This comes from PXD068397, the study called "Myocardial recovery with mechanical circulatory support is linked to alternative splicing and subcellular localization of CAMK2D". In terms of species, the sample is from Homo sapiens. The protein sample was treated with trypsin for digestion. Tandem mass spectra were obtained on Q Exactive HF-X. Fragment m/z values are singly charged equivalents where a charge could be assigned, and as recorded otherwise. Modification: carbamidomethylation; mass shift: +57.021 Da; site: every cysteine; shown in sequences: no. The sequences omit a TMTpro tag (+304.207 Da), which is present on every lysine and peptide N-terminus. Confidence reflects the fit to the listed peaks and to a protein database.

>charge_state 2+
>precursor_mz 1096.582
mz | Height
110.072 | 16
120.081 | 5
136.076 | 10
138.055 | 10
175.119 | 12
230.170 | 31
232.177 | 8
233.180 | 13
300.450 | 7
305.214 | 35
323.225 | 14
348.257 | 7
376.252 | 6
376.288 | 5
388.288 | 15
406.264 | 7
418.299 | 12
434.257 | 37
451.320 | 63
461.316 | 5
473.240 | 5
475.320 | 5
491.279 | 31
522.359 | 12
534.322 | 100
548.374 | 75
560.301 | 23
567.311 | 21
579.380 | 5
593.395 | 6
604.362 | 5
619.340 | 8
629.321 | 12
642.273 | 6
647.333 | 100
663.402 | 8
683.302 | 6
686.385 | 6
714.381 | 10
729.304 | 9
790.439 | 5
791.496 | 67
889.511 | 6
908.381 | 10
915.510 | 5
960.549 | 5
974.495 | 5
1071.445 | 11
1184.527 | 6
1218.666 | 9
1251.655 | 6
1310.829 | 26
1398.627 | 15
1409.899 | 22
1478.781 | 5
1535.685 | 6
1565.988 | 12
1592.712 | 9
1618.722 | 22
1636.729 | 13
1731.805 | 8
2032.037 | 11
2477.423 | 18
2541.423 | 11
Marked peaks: 120.081 -> immonium F, 136.076 -> immonium Y, 305.214 -> cleaved tag, 451.320 -> y1, 567.311 -> b2, 579.380 -> y2, 686.385 -> a3, 714.381 -> b3, 974.495 -> b5, 1218.666 -> y8, 1478.781 -> y10
Interpretation: FDFPYPNVEEAQK
Match probability: 0.90
Mods: only the fixed ones
Monoisotopic mass: 2191.1447 Da
Matched intensity: 16%
Cleavages seen: 5 of 12
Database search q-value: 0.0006
From protein: Coiled-coil and C2 domain-containing protein 1A (CC2D1A, Q6P1N0)
Location: 684-696
Organism: Homo sapiens
Stretches of unproven order: F1-D2, P4-Y5, P6-A11